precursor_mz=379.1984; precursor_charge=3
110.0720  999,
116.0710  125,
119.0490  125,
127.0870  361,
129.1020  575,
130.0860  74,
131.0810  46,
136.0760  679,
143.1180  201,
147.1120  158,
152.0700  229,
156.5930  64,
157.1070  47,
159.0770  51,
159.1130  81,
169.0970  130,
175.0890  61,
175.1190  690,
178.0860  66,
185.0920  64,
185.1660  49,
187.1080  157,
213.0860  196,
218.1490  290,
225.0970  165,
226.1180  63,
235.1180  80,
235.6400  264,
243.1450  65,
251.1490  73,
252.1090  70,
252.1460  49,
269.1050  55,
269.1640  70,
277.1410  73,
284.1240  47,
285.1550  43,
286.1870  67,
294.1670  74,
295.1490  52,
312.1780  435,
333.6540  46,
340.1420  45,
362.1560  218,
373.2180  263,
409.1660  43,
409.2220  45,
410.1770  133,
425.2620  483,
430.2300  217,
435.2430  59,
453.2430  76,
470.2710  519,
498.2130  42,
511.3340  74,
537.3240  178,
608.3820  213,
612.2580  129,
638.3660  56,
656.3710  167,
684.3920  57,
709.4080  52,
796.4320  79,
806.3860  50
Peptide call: AMHSANVLHR
P(correct): 0.99
Modified residues: none
Chemical formula: C47H78N18O13S
Calculated mass: 1134.5716 Da
Precursor error: +1.5 ppm
Explained intensity: 34%
Backbone bonds with an ion: 7 of 9
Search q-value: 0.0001
Precursor neutral mass: 1134.573 Da
Assignments: immonium H at 110.07; y2^2 at 156.59; y1-H2O at 157.11; a2 at 175.09; y1 at 175.12; int(ANV) at 285.16; y2-H2O at 294.17; y2-NH3 at 295.15; y2 at 312.18; b3 at 340.14; b4-H2O at 409.17; int(HSAN) at 410.18; y3 at 425.26; b5 at 498.21; b6 at 612.26; y5 at 638.37; y6 at 709.41; y7 at 796.43; b8-H2O at 806.39

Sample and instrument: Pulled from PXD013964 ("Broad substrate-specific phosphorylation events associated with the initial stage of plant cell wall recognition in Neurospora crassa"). The sample analysed here came from Neurospora crassa. Sample details: strain: FGSC 2489; genotype: wild type; medium: Vogel's salts, pre-grown on 2% sucrose; treatment: glucomannodextrins; dose: 2 mM; time: 2 minute. The digestion used trypsin. Acquisition instrument: Q Exactive.